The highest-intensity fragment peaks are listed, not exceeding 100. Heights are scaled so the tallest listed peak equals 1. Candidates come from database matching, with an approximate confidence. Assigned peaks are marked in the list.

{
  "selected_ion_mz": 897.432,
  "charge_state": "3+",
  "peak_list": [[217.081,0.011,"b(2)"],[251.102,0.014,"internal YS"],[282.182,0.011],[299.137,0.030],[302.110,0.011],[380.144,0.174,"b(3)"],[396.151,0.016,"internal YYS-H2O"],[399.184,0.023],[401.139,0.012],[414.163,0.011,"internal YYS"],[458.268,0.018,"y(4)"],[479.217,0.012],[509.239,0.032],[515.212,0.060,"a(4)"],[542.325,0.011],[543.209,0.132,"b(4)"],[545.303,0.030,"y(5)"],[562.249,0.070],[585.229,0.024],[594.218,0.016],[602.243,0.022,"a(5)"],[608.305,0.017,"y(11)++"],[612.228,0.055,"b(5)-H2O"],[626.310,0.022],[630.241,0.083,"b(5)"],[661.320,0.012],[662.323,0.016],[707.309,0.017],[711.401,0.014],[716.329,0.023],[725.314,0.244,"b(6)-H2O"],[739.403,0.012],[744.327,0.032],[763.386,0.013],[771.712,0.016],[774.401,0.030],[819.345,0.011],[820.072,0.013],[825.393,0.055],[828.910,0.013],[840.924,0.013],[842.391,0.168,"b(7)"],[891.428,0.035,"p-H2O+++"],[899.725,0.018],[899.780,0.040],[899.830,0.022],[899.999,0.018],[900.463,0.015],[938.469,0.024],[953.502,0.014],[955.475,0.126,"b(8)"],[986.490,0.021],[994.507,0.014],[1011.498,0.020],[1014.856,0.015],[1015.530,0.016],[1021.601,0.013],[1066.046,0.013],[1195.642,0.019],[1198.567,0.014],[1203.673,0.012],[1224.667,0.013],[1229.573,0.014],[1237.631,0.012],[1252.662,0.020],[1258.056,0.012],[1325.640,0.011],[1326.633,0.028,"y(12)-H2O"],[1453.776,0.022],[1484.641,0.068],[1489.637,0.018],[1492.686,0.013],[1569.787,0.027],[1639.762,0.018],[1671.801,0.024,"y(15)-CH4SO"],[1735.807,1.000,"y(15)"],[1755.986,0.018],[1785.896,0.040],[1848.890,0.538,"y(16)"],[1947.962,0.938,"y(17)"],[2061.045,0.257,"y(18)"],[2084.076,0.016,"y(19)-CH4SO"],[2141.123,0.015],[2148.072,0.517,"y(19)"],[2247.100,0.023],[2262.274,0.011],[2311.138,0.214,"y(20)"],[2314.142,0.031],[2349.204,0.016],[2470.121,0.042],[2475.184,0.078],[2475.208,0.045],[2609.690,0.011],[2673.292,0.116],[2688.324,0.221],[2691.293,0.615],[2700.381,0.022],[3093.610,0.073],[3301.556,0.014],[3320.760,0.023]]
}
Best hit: SEYYSIVLPFM[+15.9949]EAHSDLFSPSVR (prob. 90%)
Modifications: oxidation on M11
Elemental formula: C123H180N28O38S
Monoisotopic mass: 2689.2734 Da
Bonds covered: 10 of 22
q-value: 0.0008
Protein match: N-lysine methyltransferase SETD6 (Setd6, Q9CWY3)
Protein's organism: Mus musculus
Residues the ladder does not order: S1-E2, P9-E12, A13-F18, P20-R23

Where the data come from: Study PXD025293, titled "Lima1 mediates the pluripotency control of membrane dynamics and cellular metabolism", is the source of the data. The sample originates from Mus musculus. Sample conditions: treatment: proximity-dependent biotinylation of Lima1 interactors; extract: anti-biotin antibody enrichment of biotinylated peptides. The digestion used trypsin. Data were collected on timsTOF Pro. Multiply charged fragments may be listed at their singly charged m/z, since the data were charge-deconvoluted.